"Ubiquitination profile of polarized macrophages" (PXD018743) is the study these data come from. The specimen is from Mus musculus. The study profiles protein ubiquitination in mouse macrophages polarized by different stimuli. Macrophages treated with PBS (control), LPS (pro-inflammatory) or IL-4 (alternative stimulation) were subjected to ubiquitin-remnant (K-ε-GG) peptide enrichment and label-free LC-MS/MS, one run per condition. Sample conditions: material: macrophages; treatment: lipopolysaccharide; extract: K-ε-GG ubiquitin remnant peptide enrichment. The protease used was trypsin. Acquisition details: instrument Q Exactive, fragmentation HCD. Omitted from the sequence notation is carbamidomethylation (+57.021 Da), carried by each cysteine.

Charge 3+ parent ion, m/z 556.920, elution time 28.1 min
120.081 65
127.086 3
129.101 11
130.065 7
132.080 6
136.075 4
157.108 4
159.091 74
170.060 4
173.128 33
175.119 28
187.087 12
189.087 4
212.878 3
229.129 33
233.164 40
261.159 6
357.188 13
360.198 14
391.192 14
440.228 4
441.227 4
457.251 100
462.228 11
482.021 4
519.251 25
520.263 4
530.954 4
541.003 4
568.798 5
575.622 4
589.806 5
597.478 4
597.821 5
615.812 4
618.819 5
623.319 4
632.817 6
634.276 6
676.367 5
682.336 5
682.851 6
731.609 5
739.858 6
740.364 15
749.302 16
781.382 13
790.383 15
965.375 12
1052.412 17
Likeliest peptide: FLNK[GG]SSEDDGASER (confident)
Mods: a diglycine remnant of ubiquitin on K4 | Molecular formula: C67H105N21O29 | Monoisotopic mass: 1667.7387 Da | Bonds covered: 9 of 13 | From protein: E3 ubiquitin-protein ligase AMFR (Amfr, Q9R049) | Order not fixed by the main ion series: F1-L2, N3-K4, S6-E7, S12-E13
Peak annotations: 120.081 = immonium F, 157.108 = y1-H2O, 175.119 = y1, 233.164 = a2, 261.159 = b2, 357.188 = b3-H2O, 391.192 = y3, 462.228 = y4, 519.251 = y5, 634.276 = y6, 749.302 = y7, 965.375 = y9, 1052.412 = y10